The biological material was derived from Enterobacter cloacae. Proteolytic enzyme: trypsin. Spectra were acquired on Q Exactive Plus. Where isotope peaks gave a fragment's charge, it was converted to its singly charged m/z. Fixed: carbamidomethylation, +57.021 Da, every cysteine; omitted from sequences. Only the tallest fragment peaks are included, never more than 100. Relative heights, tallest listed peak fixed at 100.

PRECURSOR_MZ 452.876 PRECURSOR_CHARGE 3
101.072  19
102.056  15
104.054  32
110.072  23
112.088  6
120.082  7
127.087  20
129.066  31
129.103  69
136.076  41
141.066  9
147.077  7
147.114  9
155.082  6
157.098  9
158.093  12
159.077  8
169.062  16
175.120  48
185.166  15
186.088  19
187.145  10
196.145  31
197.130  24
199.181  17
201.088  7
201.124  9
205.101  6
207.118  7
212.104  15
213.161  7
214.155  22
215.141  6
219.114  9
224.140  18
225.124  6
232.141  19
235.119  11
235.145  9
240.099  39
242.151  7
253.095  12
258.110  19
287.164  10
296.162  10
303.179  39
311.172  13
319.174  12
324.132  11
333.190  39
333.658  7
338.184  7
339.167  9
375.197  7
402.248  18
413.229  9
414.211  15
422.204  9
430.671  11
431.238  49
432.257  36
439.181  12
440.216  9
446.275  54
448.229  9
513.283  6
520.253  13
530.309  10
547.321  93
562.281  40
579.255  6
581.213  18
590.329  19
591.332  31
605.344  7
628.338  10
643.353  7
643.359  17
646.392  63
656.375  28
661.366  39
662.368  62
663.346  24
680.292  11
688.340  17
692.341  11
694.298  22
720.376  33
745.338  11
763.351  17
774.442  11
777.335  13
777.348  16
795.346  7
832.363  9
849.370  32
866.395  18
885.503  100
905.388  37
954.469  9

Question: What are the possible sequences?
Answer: CPHDALTMQAGR
Probability: 0.99

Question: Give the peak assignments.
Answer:
- Imm-Q, 101.072
- Imm-M, 104.054
- Imm-H, 110.072
- Imm-R-NH3, 112.088
- y1-NH3, 158.093
- y1, 175.120
- y2, 232.141
- y3, 303.179
- y4-H2O, 413.229
- y4-NH3, 414.211
- y4, 431.238
- y5, 562.281
- b5, 581.213
- b6, 694.298
- b7-H2O, 777.335
- b7, 795.346